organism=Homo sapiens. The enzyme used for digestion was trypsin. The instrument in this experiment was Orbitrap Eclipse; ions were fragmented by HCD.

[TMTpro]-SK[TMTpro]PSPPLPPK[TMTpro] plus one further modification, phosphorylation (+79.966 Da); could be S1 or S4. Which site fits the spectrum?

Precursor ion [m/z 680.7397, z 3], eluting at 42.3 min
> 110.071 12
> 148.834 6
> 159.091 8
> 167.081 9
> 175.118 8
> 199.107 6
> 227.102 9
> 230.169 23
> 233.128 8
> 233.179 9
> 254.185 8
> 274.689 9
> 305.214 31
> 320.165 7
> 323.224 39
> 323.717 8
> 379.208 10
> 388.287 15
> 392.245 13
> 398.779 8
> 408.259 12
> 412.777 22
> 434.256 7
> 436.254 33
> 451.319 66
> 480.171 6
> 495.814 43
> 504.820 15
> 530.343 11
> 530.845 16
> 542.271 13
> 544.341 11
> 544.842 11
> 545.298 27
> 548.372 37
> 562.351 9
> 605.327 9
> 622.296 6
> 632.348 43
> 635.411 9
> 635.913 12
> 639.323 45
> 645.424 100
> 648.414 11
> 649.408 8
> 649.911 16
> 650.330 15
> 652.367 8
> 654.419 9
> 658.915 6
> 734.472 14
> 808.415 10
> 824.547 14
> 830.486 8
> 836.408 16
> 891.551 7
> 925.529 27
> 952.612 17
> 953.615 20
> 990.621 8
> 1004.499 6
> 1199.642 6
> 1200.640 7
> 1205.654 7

ion(s): b1 at 392.245, b2^2 at 412.777 and b2 at 824.547 | fits: S4 | does not fit: S1. Assigned site S4: [TMTpro]-SK[TMTpro]PS[Phospho]PPLPPK[TMTpro].

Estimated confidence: high
Identified fragments: 645.424 (y3), 451.319 (y1), 495.814 (b4-98^2), 548.372 (y2), 305.214 (cleaved tag), 412.777 (b2^2), 953.615 (y6 iso1), 952.612 (y6), 824.547 (b2), 392.245 (b1), 544.842 (b5-98^2 iso1), 544.341 (b5-98^2), 274.689 (y2^2), 649.408 (b7-98^2), 990.621 (b4-98), 1200.640 (y8-17 iso1), 1199.642 (y8-17)